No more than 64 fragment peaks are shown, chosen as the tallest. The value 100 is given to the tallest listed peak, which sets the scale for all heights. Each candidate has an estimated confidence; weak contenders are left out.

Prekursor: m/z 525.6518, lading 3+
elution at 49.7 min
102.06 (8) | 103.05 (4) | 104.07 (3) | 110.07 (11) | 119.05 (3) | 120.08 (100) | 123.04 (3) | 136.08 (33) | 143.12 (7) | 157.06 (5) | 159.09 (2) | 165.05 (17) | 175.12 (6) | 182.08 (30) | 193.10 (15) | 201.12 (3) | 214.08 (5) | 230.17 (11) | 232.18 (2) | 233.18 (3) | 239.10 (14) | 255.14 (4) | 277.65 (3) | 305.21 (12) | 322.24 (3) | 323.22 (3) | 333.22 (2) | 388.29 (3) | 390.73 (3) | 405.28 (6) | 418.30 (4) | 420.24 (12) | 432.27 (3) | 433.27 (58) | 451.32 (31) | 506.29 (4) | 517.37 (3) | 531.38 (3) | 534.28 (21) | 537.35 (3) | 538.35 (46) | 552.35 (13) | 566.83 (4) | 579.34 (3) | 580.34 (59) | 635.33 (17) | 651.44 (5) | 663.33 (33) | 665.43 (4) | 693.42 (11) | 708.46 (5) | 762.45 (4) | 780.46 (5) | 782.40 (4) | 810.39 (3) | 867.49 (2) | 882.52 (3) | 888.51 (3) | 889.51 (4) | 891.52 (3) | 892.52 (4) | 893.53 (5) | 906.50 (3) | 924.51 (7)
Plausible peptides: {"(tmtpro)-QFISSGLSK(tmtpro)": "99%"}
Modified residues: a TMTpro tag on the N-terminus and a TMTpro tag on K9 | Chemical formula: C59[13C]14H121N13[15N]4O20 | Theoretical neutral mass: 1573.9325 Da | Mass error: +0.7 ppm | Matched intensity: 53% | Bond coverage: 8 of 8 | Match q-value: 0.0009 | Protein match: Aconitate hydratase, mitochondrial (ACO2, Q99798) | Position in protein: 109-117 | Taxon: Homo sapiens | Peptide ends: one end was not made by the enzyme | Order not fixed by the main ion series: none
Labelled peaks:
y_1 +K(tmtpro) 451.32
y_2 +S 538.35
y_3 +L 651.44
y_4 +G 708.46
y_6 +SS 882.52
b_1 +(tmtpro)-Q 433.27
b_2 +F 580.34
b_3 +I 693.42
b_4 +S 780.46
b_5 +S 867.49
b_6 +G 924.51
b_4-18 762.45
b_6-18 906.50
a_1 405.28
a_2 552.35
a_3 665.43
internal IS 201.12
imm F 120.08
tag ion 305.21

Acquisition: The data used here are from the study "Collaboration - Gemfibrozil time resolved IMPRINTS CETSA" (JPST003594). Taxon: Homo sapiens. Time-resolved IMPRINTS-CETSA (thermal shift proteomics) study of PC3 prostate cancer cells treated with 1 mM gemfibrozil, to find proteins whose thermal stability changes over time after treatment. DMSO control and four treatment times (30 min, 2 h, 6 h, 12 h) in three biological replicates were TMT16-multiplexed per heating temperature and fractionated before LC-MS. Experimental condition: strain: PC3; fraction: 18. The enzyme used for digestion was trypsin. Acquisition details: instrument Q Exactive, fragmentation HCD.